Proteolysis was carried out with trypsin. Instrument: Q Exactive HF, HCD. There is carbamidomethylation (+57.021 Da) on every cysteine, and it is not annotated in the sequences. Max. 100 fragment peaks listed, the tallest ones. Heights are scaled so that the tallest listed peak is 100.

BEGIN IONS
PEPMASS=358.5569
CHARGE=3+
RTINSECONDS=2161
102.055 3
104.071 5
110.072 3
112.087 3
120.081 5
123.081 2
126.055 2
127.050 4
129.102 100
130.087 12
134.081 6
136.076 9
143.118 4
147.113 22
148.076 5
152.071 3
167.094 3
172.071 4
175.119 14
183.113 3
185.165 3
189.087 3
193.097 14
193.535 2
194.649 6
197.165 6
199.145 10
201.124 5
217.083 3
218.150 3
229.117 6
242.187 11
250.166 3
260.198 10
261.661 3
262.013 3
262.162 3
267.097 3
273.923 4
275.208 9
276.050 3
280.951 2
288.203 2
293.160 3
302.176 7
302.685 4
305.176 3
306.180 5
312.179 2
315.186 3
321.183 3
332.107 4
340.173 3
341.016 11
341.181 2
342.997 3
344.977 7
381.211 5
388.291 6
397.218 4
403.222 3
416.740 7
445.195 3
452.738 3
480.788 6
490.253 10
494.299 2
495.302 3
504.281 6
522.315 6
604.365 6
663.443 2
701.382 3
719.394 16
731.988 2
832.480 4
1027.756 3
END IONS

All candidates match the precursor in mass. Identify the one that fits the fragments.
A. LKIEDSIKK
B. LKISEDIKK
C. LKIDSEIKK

The answer is C. The b and y ions that match come to 9 for A, 9 for B and 11 for C.

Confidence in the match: near certain
Assignments:
| m/z | ion |
|---|---|
| 129.102 | y1-18 |
| 147.113 | y1 |
| 719.394 | y6 |
| 130.087 | y1-17 |
| 242.187 | b2 |
| 275.208 | y2 |
| 416.740 | y7^2 |
| 194.649 | y3^2 |
| 480.788 | y8^2 |
| 604.365 | y5 |
| 388.291 | y3 |
| 302.685 | y5^2 |
| 832.480 | y7 |
| 332.107 | DSE internal |
| 445.195 | IDSE internal |
| 250.166 | y4-18^2 |
| 701.382 | y6-18 |
| 102.055 | imm E |